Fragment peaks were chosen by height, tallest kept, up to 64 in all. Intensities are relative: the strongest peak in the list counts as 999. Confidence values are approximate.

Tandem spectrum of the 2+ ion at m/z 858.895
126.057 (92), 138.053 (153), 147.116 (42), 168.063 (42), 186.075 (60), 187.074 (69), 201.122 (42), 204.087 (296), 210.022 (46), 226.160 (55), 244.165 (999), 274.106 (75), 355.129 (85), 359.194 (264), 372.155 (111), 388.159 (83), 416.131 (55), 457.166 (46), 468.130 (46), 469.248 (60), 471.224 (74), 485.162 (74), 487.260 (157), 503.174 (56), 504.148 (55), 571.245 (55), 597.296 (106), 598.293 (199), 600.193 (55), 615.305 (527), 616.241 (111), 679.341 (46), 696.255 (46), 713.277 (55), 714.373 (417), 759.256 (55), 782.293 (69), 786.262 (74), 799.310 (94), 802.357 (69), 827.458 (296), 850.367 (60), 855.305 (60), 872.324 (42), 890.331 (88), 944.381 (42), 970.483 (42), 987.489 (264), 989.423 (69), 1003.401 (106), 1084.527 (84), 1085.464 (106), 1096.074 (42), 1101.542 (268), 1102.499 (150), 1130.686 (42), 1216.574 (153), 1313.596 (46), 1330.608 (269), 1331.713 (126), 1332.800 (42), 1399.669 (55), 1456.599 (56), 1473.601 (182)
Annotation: y2 244.165, y5 615.305, y6 714.373, y7 827.458, y11 1330.608, y9 1101.542, y3 359.194, y8 987.489, y5-NH3 598.293, b13 1473.601, y4 487.260, y10 1216.574, b10 1102.499, y5-H2O 597.296, b9 1003.401, b10-NH3 1085.464, b8 890.331, y9-NH3 1084.527, internal-SGE 274.106, internal-GE 187.074, y14++ 802.357, y4-H2O 469.248, precursor-NH3++ 850.367, b13-NH3 1456.599, internal-NDNC(cam) 504.148, b7-NH3 713.277, y11-NH3 1313.596, y1 147.116, b2 201.122, b8-H2O 872.324, y8-NH3 970.483
Plausible peptides:
- ISGENDNC(cam)LVQQDPK, probability 99%
Elemental formula: C69H113N21O28S
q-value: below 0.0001
Neutral mass: 1715.775 Da

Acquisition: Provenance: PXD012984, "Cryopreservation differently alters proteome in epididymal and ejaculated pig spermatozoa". Sample origin: Sus scrofa domesticus. Experimental condition: material: spermatozoa. Protein digestion was performed with trypsin. These spectra were measured on TripleTOF 5600.